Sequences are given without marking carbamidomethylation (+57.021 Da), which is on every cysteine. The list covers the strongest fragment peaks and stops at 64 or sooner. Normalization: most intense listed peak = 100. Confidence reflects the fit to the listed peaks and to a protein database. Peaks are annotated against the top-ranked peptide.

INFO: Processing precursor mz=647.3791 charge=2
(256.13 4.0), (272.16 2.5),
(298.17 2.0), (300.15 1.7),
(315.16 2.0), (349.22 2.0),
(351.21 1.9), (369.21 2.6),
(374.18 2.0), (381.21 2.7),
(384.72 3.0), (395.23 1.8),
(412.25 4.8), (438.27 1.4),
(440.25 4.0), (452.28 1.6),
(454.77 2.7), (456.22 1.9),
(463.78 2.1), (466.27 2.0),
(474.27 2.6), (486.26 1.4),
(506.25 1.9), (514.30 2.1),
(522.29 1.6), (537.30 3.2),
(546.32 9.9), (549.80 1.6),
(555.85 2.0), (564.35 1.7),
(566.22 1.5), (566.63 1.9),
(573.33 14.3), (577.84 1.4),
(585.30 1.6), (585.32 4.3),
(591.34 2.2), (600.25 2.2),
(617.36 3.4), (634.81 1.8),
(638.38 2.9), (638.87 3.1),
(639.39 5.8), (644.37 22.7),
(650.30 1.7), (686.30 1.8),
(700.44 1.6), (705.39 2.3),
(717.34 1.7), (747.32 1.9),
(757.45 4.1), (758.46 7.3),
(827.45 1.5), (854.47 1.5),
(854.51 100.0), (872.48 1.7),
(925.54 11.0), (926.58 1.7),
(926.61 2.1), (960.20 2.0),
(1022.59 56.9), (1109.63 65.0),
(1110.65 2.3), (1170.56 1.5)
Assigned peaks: y4 (474.27) | y5 (573.33) | y6 (644.37) | y7 (757.45) | y8 (854.51) | y9 (925.54) | y10 (1022.59) | y11 (1109.63) | b3 (272.16) | b4 (369.21) | b5 (440.25) | b6 (537.30) | y9-NH3 2+ (454.77) | y11-H2O 2+ (546.32) | b4-H2O (351.21) | p-H2O 2+ (638.38) | p-NH3 2+ (638.87) | int(AID) (300.15)
Matches:
  LASPAPIAVAIDR (0.99)
Modifications: none | Monoisotopic mass: 1292.7452 Da | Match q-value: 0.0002 | Protein match: Amino acid permease (CCNA_01242, A0A0H3C7N3) | Protein positions: 313-325 | Taxon: Caulobacter vibrioides | Measured neutral mass: 1292.744 Da | Cleavage: one end was not made by the enzyme | Order not shown by the fragments: L1-A2, A10-R13

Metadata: Organism: Caulobacter vibrioides NA1000. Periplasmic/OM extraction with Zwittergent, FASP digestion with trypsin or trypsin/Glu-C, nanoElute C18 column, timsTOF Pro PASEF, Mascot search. Recorded for this sample: strain: NA1000; medium: PYE. The digest was prepared with trypsin. Source instrument: timsTOF Pro.